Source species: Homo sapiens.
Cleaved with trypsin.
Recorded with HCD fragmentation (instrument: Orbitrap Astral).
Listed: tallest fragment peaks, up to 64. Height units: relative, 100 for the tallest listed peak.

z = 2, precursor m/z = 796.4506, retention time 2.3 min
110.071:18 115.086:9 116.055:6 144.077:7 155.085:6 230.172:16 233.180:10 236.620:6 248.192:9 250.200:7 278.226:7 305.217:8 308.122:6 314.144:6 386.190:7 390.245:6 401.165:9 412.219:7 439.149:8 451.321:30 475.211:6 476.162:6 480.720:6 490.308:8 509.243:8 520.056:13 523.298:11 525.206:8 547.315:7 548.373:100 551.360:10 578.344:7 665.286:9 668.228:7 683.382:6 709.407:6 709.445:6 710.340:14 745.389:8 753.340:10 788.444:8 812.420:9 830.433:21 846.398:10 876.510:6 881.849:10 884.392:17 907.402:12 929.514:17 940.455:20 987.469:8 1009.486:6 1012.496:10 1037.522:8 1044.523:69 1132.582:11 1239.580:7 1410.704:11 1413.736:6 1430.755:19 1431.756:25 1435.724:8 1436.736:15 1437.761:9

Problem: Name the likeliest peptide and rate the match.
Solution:
1) [TMTpro]-GQGPGEVDPK[TMTpro] (confident)

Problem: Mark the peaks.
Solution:
- 305.217: intact tag
- 401.165: int GEVD
- 451.321: y1+
- 523.298: y7++
- 547.315: b3+
- 548.373: y2+
- 683.382: b5-H2O+
- 812.420: b6-H2O+
- 830.433: b6+
- 1044.523: b8+

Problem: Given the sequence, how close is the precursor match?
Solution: Theoretical m/z 796.4504; mass error +0.2 ppm.

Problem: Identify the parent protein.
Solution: NADH dehydrogenase [ubiquinone] 1 beta subcomplex subunit 7 (NDUFB7, P17568), residues 125 to 134.

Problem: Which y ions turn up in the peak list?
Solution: y1, y2 and y7.

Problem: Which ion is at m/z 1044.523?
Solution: Ion b8+ is the peak at m/z 1044.523: the first 8 residues (GQGPGEVD), charge 1+.